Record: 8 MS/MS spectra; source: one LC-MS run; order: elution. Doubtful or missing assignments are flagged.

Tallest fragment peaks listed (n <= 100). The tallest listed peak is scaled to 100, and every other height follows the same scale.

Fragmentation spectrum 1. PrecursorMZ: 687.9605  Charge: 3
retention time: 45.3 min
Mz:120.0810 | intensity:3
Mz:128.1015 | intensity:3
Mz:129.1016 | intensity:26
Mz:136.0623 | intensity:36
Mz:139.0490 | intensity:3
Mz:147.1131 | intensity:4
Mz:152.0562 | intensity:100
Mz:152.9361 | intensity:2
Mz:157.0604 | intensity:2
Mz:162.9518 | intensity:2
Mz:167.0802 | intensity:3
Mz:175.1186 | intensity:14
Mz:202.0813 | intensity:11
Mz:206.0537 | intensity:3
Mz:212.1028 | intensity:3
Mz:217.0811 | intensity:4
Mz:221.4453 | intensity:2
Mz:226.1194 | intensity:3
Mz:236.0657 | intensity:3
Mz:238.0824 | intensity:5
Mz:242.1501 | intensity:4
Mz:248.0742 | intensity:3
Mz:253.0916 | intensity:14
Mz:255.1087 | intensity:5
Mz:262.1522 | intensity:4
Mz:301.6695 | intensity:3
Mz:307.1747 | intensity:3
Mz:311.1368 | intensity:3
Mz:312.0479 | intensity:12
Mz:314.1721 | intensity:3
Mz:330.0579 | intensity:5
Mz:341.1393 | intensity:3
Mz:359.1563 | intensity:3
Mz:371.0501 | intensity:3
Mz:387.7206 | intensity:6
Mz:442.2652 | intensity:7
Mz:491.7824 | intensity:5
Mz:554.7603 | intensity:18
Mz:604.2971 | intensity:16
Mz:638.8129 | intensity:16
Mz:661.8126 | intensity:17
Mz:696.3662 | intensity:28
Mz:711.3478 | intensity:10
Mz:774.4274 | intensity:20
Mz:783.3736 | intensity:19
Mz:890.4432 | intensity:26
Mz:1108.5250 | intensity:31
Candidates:
1. NSS[Phospho]QGSVDVSMGHSSFISR: 0.85
2. NS[Phospho]SQGSVDVSMGHSSFISR: 0.05
Positional isomers that this scan does not fully resolve.
Observed mass: 2060.860 Da
Marked peaks, assuming the first: y1 = 175.1186; y2 = 262.1522; y6 = 696.3662; y8 = 890.4432; y10 = 1108.5250; y10^2+ = 554.7603; y11^2+ = 604.2971; y12^2+ = 661.8126; y13^2+ = 711.3478; y15^2+ = 783.3736; b2 = 202.0813; int VDV = 314.1721; int GSVD = 359.1563; imm. F = 120.0810

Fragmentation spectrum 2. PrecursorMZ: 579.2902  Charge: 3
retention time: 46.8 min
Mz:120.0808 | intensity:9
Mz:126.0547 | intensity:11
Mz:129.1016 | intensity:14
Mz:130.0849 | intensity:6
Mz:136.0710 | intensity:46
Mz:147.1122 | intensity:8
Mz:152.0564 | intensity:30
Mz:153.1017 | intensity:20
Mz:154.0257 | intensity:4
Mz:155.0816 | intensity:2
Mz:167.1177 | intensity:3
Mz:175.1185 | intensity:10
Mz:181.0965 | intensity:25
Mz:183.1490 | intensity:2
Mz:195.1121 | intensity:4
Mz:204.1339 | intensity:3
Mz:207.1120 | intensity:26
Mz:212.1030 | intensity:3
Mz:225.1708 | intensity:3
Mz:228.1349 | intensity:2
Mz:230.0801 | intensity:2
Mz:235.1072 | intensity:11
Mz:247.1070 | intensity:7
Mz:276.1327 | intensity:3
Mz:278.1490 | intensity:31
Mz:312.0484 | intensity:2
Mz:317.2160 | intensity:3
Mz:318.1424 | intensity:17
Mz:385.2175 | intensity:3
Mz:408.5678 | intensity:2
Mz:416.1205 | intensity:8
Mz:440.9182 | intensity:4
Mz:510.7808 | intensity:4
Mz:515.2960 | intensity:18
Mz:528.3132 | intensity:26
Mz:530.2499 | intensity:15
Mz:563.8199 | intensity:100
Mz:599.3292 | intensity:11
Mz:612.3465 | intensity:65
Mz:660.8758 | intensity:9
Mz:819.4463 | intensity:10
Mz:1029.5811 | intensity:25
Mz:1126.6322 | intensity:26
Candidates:
1. AYT[Phospho]PPPPLGPHPNLGK: 0.99
Observed mass: 1734.849 Da
Marked peaks: y1 = 147.1122; y2 = 204.1339; y3 = 317.2160; y5 = 528.3132; y8 = 819.4463; y10 = 1029.5811; y10^2+ = 515.2960; y11 = 1126.6322; y11^2+ = 563.8199; y12^2+ = 612.3465; y13^2+ = 660.8758; y13^3+ = 440.9182; b2 = 235.1072; b3 = 416.1205; y1-H2O = 129.1016; y1-NH3 = 130.0849; b3-H3PO4 = 318.1424; a2 = 207.1120; int GP = 155.0816; int PP-CO = 167.1177; int PP = 195.1121; int PN = 212.1030; int NL = 228.1349; int PPLGPH = 599.3292

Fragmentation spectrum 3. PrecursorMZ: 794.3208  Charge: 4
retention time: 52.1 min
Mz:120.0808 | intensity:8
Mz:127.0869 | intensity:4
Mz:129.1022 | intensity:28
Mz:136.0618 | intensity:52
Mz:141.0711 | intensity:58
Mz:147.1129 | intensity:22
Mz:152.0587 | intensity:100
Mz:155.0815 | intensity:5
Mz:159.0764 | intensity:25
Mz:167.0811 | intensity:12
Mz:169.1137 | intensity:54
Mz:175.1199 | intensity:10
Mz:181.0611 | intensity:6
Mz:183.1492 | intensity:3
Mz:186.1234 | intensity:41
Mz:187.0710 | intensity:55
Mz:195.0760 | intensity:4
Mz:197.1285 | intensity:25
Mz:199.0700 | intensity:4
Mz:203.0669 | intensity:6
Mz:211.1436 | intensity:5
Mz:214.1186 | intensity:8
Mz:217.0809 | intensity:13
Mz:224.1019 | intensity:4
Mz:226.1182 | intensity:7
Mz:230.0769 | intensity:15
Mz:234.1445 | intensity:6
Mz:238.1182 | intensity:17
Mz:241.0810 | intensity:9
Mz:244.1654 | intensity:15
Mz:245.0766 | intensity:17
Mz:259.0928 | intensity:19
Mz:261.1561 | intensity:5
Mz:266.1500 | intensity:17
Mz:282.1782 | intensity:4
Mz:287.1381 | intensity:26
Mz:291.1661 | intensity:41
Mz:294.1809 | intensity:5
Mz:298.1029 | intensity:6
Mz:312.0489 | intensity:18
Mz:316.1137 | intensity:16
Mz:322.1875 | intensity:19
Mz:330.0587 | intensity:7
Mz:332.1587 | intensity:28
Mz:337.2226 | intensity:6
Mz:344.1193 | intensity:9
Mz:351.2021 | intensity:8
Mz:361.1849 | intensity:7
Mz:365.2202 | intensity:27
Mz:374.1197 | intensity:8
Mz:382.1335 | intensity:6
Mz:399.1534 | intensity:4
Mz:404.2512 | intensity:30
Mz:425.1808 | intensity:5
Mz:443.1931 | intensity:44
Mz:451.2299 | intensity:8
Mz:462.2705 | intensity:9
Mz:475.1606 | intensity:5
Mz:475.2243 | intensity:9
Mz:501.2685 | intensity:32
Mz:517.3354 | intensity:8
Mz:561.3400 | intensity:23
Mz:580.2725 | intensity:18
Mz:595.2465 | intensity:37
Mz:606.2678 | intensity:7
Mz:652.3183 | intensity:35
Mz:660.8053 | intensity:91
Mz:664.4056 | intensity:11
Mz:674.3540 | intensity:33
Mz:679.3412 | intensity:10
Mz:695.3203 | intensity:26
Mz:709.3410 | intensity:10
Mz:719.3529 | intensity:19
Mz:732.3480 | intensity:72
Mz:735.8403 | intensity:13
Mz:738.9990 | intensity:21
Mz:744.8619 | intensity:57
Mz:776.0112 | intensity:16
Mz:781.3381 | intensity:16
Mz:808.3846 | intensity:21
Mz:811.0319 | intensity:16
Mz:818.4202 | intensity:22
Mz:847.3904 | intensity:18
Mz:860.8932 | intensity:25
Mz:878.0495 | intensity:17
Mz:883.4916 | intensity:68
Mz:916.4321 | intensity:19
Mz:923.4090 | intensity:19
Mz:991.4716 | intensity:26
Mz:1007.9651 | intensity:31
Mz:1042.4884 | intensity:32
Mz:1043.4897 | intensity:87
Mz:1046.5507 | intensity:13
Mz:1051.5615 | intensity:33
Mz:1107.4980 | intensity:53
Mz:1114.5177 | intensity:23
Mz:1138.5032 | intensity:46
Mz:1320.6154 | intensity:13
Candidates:
1. ADEESDSQMS[Phospho]PSHSSTDDHSNWFIIGSK: 0.75
2. ADEESDS[Phospho]QMSPSHSSTDDHSNWFIIGSK: 0.05
3. ADEES[Phospho]DSQMSPSHSSTDDHSNWFIIGSK: 0.05
Positional isomers that this scan does not fully resolve.
Observed mass: 3173.254 Da
Marked peaks, assuming the first: y1 = 147.1129; y2 = 234.1445; y3 = 291.1661; y4 = 404.2512; y5 = 517.3354; y6 = 664.4056; y9 = 1051.5615; y11^2+ = 652.3183; y15^2+ = 847.3904; y18^2+ = 1007.9651; b2 = 187.0710; b3 = 316.1137; y1-H2O = 129.1022; y19-H3PO4^2+ = 1042.4884; b3-H2O = 298.1029; a2 = 159.0764; imm. F = 120.0808
Probable second peptide in the scan: DNNMAPYYEALC[Carbamidomethyl]K, 2+, precursor 794.84. Ions: b2 = 230.0769; b3 = 344.1193; b4 = 475.1606; y8 = 1043.4897; y9 = 1114.5177

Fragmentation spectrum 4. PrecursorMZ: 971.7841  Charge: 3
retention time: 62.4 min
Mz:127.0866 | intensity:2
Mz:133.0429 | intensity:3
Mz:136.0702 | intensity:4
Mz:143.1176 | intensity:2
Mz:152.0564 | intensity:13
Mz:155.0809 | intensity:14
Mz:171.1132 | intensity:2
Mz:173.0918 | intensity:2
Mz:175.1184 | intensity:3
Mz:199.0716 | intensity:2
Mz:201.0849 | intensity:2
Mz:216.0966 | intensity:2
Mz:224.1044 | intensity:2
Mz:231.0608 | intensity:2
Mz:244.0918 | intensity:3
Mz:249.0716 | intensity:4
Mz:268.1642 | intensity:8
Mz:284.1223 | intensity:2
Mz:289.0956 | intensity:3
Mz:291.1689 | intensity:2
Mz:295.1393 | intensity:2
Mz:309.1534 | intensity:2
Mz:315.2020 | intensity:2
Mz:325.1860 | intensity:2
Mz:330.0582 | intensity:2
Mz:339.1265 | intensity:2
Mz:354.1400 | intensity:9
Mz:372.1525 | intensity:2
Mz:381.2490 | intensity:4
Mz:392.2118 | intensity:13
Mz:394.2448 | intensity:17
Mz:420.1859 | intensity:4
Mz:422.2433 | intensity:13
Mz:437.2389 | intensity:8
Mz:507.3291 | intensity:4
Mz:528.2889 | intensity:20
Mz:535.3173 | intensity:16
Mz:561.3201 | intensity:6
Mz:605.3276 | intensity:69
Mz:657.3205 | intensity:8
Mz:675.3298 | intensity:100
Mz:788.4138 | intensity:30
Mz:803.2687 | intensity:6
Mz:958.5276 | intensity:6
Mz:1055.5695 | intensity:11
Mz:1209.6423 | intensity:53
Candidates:
1. QSPPLEVS[Phospho]DGEADGLEPGPGLLPGETGSK: 0.70
2. QS[Phospho]PPLEVSDGEADGLEPGPGLLPGETGSK: 0.20
Positional isomers that this scan does not fully resolve.
Observed mass: 2912.330 Da
Marked peaks, assuming the first: y3 = 291.1689; y4 = 392.2118; y7 = 675.3298; y8 = 788.4138; y10 = 958.5276; y11 = 1055.5695; y11^2+ = 528.2889; y13 = 1209.6423; y13^2+ = 605.3276; b2 = 216.0966; y7-H2O = 657.3205; b2-NH3 = 199.0716; b3-H2O = 295.1393; int PG-CO = 127.0866; int GL-CO = 143.1176; int PG = 155.0809; int GL = 171.1132; int EA-CO = 173.0918; int EA = 201.0849; int ADG = 244.0918; int PGL = 268.1642; int EPG = 284.1223; int PGPG = 309.1534; int GPGL = 325.1860; int PGLL = 381.2490; int PPLE = 437.2389

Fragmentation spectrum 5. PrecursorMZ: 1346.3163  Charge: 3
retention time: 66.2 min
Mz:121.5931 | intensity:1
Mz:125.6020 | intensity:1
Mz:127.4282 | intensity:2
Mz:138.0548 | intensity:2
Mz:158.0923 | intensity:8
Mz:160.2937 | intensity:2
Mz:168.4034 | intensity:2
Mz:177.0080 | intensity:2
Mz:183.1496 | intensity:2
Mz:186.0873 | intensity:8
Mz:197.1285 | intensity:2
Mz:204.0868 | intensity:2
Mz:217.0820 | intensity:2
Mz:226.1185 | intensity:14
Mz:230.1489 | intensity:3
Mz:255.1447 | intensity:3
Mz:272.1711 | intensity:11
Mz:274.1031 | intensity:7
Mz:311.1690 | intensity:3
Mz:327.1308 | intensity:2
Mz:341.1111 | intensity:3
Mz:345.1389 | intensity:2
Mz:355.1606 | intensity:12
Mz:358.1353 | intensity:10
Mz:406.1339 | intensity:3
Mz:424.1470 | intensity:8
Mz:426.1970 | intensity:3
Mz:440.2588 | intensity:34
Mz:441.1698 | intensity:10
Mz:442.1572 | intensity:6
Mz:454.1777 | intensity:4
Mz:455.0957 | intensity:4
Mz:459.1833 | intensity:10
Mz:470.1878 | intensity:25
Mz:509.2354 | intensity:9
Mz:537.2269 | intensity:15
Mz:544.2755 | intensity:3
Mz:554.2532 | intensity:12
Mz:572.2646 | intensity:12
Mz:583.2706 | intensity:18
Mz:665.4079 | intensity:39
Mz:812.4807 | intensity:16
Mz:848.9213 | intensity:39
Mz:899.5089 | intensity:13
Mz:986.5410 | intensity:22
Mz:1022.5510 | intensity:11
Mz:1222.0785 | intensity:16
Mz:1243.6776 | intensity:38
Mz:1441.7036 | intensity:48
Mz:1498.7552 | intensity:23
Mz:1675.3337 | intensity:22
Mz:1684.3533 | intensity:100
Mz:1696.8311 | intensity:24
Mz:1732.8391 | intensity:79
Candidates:
1. NAGDTLPQEDLPLT[Phospho]KPEMFENPLYGSLSSFPKPAPR: 0.50
2. NAGDTLPQEDLPLTKPEMFENPLYGS[Phospho]LSSFPKPAPR: 0.30
3. NAGDTLPQEDLPLTKPEMFENPLY[Phospho]GSLSSFPKPAPR: 0.10
Positional isomers that this scan does not fully resolve.
Observed mass: 4035.927 Da
Marked peaks, assuming the first: y2 = 272.1711; y4 = 440.2588; y6 = 665.4079; y7 = 812.4807; y8 = 899.5089; y9 = 986.5410; y12 = 1243.6776; y26^2+ = 1498.7552; b2 = 186.0873; b4 = 358.1353; b5 = 459.1833; b6 = 572.2646; y2-NH3 = 255.1447; y30-H3PO4^2+ = 1684.3533; b4-NH3 = 341.1111; b5-H2O = 441.1698; b5-NH3 = 442.1572; b6-H2O = 554.2532; a2 = 158.0923; a6 = 544.2755; int DT = 217.0820; int PQ = 226.1185; int GDT = 274.1031; int AGDT = 345.1389; int PQE = 355.1606; int PQED = 470.1878; int PQEDL = 583.2706

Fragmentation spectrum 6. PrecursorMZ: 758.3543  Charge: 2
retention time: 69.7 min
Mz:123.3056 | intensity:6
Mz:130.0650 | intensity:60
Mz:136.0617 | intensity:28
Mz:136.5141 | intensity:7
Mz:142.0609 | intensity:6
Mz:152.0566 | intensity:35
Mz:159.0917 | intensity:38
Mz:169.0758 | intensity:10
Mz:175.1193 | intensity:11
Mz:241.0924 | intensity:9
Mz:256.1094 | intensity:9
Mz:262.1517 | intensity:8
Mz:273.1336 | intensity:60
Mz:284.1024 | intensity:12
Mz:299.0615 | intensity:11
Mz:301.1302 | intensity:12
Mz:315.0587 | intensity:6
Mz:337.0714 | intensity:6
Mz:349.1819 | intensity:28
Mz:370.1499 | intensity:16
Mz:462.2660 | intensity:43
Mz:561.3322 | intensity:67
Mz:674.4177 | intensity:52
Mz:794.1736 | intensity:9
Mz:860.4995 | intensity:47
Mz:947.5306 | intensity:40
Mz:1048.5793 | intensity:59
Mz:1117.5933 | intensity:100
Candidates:
1. NWS[Phospho]TSWIVLSSR: 0.99
Observed mass: 1514.694 Da
Marked peaks: y1 = 175.1193; y2 = 262.1517; y3 = 349.1819; y4 = 462.2660; y5 = 561.3322; y6 = 674.4177; y7 = 860.4995; y8 = 947.5306; y9 = 1048.5793; b2 = 301.1302; y10-H3PO4 = 1117.5933; b2-NH3 = 284.1024; b3-H3PO4 = 370.1499; a2 = 273.1336; imm. W = 159.0917

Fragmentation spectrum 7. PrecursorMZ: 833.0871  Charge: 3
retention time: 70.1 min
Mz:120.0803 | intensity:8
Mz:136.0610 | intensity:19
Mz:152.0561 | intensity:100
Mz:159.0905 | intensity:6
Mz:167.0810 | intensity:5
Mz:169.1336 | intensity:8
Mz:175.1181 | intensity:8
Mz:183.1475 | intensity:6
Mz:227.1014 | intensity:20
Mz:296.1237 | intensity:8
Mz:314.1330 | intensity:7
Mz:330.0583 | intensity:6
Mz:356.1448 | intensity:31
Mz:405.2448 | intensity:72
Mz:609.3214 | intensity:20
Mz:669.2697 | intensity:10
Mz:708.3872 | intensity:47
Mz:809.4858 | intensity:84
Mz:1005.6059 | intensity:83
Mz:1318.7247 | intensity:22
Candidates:
1. TTS[Phospho]LELVPEEPSEPVPPLIVDR: 0.25
2. TT[Phospho]SLELVPEEPSEPVPPLIVDR: 0.15
3. T[Phospho]TSLELVPEEPSEPVPPLIVDR: 0.10
Positional isomers that this scan does not fully resolve.
Observed mass: 2496.239 Da
Marked peaks, assuming the first: y1 = 175.1181; y7 = 809.4858; y7^2+ = 405.2448; y9 = 1005.6059; y12 = 1318.7247; int PE = 227.1014; int EPS-H2O = 296.1237; int EPS = 314.1330; int PEE = 356.1448; int PEEPSE = 669.2697

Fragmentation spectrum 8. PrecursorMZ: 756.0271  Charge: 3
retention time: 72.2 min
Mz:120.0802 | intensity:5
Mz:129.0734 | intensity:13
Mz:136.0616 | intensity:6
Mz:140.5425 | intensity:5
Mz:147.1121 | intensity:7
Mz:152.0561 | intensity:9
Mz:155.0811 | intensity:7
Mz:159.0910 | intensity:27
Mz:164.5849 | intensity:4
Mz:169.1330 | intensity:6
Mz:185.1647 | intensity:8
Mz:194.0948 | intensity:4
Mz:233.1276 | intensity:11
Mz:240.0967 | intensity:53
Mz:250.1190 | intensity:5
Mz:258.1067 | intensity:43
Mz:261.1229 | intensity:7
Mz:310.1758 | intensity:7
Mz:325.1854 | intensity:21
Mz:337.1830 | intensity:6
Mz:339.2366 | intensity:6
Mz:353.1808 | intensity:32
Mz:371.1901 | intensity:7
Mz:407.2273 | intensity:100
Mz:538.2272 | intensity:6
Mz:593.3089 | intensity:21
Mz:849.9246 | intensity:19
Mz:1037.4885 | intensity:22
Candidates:
1. EQIVGPLES[Phospho]PVEDSLWPYK: 0.90
Observed mass: 2265.059 Da
Marked peaks: y1 = 147.1121; y2 = 310.1758; y3 = 407.2273; y4 = 593.3089; y8 = 1037.4885; b2 = 258.1067; b3 = 371.1901; y15-H3PO4^2+ = 849.9246; b2-H2O = 240.0967; b3-H2O = 353.1808; int GP = 155.0811; int PY-CO = 233.1276; int PY = 261.1229; imm. W = 159.0910

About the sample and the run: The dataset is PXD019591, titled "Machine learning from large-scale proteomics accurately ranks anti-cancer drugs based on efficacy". The sample was taken from Homo sapiens. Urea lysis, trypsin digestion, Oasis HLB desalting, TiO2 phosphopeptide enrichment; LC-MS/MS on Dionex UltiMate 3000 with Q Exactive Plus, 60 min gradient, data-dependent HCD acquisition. The sample: material: cancer cell line. Peptides were produced with trypsin as the protease. Measured on Q Exactive Plus.